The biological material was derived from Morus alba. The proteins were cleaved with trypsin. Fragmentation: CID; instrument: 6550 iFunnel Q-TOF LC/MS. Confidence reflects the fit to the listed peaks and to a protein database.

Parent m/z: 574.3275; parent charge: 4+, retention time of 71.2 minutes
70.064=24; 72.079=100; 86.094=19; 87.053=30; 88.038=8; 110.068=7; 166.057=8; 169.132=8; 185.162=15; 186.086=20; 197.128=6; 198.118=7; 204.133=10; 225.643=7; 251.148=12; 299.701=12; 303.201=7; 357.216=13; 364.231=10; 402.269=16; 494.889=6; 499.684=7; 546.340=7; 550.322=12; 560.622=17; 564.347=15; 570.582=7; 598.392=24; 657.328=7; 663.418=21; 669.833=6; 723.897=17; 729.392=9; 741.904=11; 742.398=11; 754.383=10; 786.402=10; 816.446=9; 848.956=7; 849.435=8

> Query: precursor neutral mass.
The expression (m/z − 1.00728) × 4 evaluates to 2293.281 Da.

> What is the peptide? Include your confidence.
1) IHLSLVANPSHLEAVDPVVVGK	99%

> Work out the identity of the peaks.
{"70.064": "immonium P", "72.079": "immonium V", "86.094": "immonium L/I", "88.038": "immonium D", "169.132": "PV-28 internal", "186.086": "AN internal", "197.128": "PV internal", "204.133": "y2", "251.148": "b2", "299.701": "y6^2", "303.201": "y3", "357.216": "y7^2", "364.231": "b3", "402.269": "y4", "546.340": "b5-18", "564.347": "b5", "598.392": "y6", "663.418": "b6", "723.897": "y14^2", "741.904": "b14^2", "816.446": "y16^2", "848.956": "b16^2"}

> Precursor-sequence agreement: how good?
The m/z should be 574.3271 in theory, so the error is +0.6 ppm.

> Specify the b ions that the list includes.
b2, b3, b5, b6, b14 and b16.

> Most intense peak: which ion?
m/z 72.079 is due to immonium V, that is, the immonium ion of valine.

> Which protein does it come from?
2-oxoglutarate dehydrogenase, mitochondrial (L484_025386, W9R2F3, Morus notabilis), residues 355 to 376.